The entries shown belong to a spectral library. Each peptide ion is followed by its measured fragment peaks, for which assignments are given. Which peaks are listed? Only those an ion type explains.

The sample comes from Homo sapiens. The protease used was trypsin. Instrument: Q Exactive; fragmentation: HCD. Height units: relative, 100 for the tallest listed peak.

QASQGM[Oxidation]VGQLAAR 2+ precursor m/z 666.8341
- 112.087 | 9 immonium R-NH3
- 158.092 | 24 y1-NH3
- 172.107 | 32 a2
- 175.118 | 66 y1
- 182.092 | 21 b2-H2O
- 183.076 | 17 b2-NH3
- 186.086 | 14 internal QG
- 198.086 | 14 internal SQ-H2O
- 200.102 | 27 b2
- 205.062 | 7 internal GM[Oxidation]
- 216.097 | 16 internal SQ
- 246.155 | 23 y2
- 269.124 | 19 b3-H2O
- 270.105 | 8 b3-NH3
- 273.118 | 6 internal SQG
- 287.134 | 10 b3
- 299.171 | 6 internal GQL
- 300.166 | 6 y3-NH3
- 317.192 | 27 y3
- 397.183 | 5 b4-H2O
- 398.166 | 7 b4-NH3
- 430.275 | 20 y4
- 455.185 | 20 b5-NH3
- 558.337 | 8 y5
- 567.287 | 15 y11++
- 602.219 | 11 b6-NH3
- 615.355 | 74 y6
- 657.831 | 100 prec-H2O++
- 701.288 | 7 b7-NH3
- 714.423 | 41 y7
- 854.479 | 40 y9-CH4SO
- 918.478 | 31 y9
- 982.539 | 10 y10-CH4SO
- 999.455 | 5 b10-NH3
- 1046.529 | 9 y10
- 1069.571 | 22 y11-CH4SO
- 1133.563 | 17 y11
Assignment confidence: very high, 99%

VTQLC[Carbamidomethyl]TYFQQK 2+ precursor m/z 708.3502
- 120.080 | 39 immonium F
- 129.102 | 60 y1-H2O
- 130.086 | 33 y1-NH3
- 133.043 | 29 immonium C(cam)
- 136.075 | 46 immonium Y
- 147.112 | 69 y1
- 173.128 | 46 a2
- 183.112 | 53 b2-H2O
- 201.123 | 38 b2
- 257.160 | 20 y2-H2O
- 258.143 | 35 y2-NH3
- 275.170 | 37 y2
- 311.171 | 74 b3-H2O
- 329.182 | 43 b3
- 385.218 | 26 y3-H2O
- 386.201 | 42 y3-NH3
- 403.229 | 25 y3
- 407.136 | 14 internal C[Carbamidomethyl]TY-H2O
- 425.148 | 14 internal C[Carbamidomethyl]TY
- 442.262 | 24 b4
- 550.298 | 49 y4
- 599.286 | 28 y9-H2O++
- 608.291 | 38 y9++
- 608.795 | 38 y9++ M+1
- 658.814 | 24 y10++
- 699.345 | 28 prec-H2O++
- 699.849 | 32 prec-H2O++ M+1
- 713.364 | 37 y5
- 814.408 | 54 y6
- 974.437 | 100 y7
- 1087.521 | 77 y8
- 1198.546 | 12 y9-NH3
- 1215.581 | 23 y9
Assignment confidence: very high, 99%